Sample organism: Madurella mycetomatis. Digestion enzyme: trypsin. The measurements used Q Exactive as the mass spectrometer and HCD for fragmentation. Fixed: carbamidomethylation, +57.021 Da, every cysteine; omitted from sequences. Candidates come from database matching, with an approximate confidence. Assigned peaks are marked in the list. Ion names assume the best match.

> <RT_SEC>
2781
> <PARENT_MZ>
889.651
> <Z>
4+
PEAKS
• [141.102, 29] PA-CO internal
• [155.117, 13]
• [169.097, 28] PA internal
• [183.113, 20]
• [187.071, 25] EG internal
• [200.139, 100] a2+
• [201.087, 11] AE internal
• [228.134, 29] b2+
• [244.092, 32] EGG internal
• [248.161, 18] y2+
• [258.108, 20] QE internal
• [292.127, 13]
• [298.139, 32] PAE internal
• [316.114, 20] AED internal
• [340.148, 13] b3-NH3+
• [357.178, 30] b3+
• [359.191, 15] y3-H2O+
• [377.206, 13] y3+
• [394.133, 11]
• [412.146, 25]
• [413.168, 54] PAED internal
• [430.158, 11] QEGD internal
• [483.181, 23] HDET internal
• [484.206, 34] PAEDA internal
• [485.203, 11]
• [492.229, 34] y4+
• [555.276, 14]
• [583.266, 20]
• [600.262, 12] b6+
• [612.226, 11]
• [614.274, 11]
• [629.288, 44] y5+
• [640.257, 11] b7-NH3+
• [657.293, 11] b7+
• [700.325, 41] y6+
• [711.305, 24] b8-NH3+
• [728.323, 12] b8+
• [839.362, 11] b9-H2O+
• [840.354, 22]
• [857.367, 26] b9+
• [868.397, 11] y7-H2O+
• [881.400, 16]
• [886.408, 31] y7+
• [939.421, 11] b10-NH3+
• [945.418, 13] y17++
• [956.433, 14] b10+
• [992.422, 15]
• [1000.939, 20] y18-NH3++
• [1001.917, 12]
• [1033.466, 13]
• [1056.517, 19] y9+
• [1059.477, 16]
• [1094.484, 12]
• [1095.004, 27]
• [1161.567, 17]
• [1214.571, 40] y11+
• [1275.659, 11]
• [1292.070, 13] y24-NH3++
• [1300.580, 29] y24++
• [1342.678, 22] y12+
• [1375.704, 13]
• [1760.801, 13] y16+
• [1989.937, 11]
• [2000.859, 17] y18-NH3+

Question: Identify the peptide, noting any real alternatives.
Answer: NIEGGEGAEVPAEDAVQEGDMDKGTGIWAHDETK
Assignment confidence: very strong, 99%
Next best: none close

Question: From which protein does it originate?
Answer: Eukaryotic translation initiation factor 2 subunit beta (MMYC01_200593, A0A175WH25), residues 146 to 179.